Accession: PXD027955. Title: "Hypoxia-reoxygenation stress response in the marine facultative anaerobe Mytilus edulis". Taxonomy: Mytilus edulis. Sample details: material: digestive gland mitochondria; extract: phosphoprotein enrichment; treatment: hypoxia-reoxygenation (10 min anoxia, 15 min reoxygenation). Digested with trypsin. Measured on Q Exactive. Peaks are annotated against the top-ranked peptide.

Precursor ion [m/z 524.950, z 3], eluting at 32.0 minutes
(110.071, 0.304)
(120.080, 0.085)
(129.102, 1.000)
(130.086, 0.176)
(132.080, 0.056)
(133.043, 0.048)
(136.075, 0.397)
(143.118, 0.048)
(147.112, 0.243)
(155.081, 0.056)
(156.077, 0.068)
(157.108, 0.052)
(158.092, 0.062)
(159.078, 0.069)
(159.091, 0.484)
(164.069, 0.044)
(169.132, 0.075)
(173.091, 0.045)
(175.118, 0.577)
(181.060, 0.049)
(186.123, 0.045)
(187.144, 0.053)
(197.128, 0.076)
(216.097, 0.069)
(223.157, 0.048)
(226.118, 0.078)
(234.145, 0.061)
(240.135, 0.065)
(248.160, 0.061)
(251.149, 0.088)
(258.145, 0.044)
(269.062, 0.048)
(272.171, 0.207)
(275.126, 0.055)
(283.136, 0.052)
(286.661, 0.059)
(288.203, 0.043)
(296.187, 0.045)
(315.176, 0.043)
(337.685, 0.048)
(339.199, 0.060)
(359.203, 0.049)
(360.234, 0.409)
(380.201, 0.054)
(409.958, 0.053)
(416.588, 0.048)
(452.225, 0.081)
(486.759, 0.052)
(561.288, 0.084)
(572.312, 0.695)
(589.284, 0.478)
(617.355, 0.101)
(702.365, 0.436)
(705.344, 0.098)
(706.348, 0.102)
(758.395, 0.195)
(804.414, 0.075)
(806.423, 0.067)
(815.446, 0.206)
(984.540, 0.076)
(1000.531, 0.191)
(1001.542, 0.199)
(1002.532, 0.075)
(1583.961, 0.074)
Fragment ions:
y1: 175.12
y3: 360.23
y5: 572.31
y5(2+): 286.66
y6: 758.40
b2: 216.10
b4: 452.23
b5: 589.28
b6: 702.37
b7: 815.45
b8: 1001.54
y1-18: 157.11
y1-17: 158.09
a5: 561.29
internal-GK: 186.12
internal-HI: 251.15
internal-HH: 275.13
imm H: 110.07
imm W: 159.09
Assignment: SQVHHIIWPDGKR (prob. 0.99)
Modifications: none; Calculated mass: 1571.8321 Da; Share of listed intensity explained: 50%; Taxon: Mytilus edulis; Observed mass: 1571.828 Da; Stretches of unproven order: S1-Q2, V3-H4, P9-D10, G11-K12